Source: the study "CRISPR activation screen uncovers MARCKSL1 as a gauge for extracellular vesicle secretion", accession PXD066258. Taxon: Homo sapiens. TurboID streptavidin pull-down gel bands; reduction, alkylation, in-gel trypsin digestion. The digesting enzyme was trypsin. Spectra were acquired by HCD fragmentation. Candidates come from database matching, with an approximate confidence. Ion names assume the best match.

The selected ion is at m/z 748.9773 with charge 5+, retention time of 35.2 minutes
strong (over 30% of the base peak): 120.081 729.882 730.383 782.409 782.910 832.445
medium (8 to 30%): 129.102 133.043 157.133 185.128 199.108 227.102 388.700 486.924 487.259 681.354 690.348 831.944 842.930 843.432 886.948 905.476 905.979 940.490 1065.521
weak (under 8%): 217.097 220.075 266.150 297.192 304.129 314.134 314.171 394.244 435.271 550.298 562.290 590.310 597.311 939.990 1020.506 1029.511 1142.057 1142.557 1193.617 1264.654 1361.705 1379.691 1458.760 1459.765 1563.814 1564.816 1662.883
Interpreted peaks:
435.271	y3 +FIR
550.298	y4 +D
388.700	y6++ +PE
1065.521	y9 +TST
1193.617	y10 +K
597.311	y10++
1264.654	y11 +A
1361.705	y12 +P
681.354	y12++
1458.760	y13 +P
729.882	y13++
486.924	y13+++
842.930	y15++ +PE
562.290	y15+++
185.128	b2 +AL
314.171	b3 +E
1379.691	b12
690.348	b12++
1563.814	b14 +LA
782.409	b14++
1662.883	b15 +V
831.944	b15++
905.476	b16++ +F
1142.057	b20++
157.133	a2
199.108	internal-TP
227.102	internal-PE
266.150	internal-PPA
297.192	internal-PAK
314.134	internal-SPE
394.244	internal-PPAK
120.081	immonium F
133.043	immonium C(cam)
487.259	y13+++ M+1
730.383	y13++ M+1
782.910	b14++ M+1
832.445	b15++ M+1
843.432	y15++ M+1
905.979	b16++ M+1
1142.557	b20++ M+1
1459.765	y13 M+1
1564.816	b14 M+1
Top hit: ALEATTEHIRQELAVFC(cam)SPEPPAKTSTPEDFIR - very likely
Modifications: carbamidomethylation on C17; Chemical formula: C164H258N44O54S; Precursor mass error: -0.4 ppm; Explained intensity: 92%; Backbone bonds with an ion: 15 of 32; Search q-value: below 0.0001; Protein: Talin-1 (TLN1, Q9Y490); Taxon: Homo sapiens; Precursor neutral mass: 3739.850 Da